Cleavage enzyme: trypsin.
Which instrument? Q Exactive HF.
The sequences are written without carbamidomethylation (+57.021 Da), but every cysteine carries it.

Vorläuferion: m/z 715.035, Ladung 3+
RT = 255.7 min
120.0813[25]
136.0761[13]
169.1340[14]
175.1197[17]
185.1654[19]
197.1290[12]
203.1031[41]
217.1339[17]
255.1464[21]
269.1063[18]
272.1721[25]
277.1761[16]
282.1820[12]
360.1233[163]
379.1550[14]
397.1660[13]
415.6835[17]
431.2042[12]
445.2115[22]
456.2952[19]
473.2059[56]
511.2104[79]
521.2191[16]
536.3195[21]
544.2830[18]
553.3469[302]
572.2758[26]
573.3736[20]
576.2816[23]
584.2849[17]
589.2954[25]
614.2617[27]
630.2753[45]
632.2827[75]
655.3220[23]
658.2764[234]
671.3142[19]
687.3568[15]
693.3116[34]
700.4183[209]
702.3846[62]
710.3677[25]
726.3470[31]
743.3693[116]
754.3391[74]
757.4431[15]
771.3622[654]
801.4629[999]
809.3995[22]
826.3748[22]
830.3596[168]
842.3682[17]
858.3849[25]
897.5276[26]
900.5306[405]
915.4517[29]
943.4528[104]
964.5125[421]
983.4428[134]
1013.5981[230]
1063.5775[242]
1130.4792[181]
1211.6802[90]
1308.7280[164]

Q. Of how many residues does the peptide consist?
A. Peptide length = 18 residues.

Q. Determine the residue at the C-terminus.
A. Residue: arginine (R).

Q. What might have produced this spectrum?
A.
  HMQNFIPDM(ox)LVTFPLAPR 0.99

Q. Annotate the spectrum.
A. 120.0813 is imm F; 175.1197 is y1; 255.1464 is y2-NH3; 269.1063 is b2; 272.1721 is y2; 277.1761 is y5 2+; 282.1820 is internal PLA; 360.1233 is internal PDM(ox); 379.1550 is b3-H2O; 397.1660 is b3; 456.2952 is y4; 473.2059 is internal IPDM(ox); 511.2104 is b4; 521.2191 is internal MQNF; 536.3195 is y5-NH3; 553.3469 is y5; 572.2758 is internal PDM(ox)LV; 658.2764 is b5; 700.4183 is y6; 743.3693 is a6; 754.3391 is b6-NH3; 771.3622 is b6; 801.4629 is y7; 900.5306 is y8; 983.4428 is b8; 1130.4792 is b9; 1211.6802 is y11-CH4SO; 1308.7280 is y12-CH4SO

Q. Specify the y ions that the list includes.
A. y1, y2, y4, y5, y6, y7 and y8.

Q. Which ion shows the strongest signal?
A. m/z 801.4629 is due to y7, that is, the last 7 residues (TFPLAPR), charge 1+.

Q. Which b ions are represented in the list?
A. b2, b3, b4, b5, b6, b8 and b9.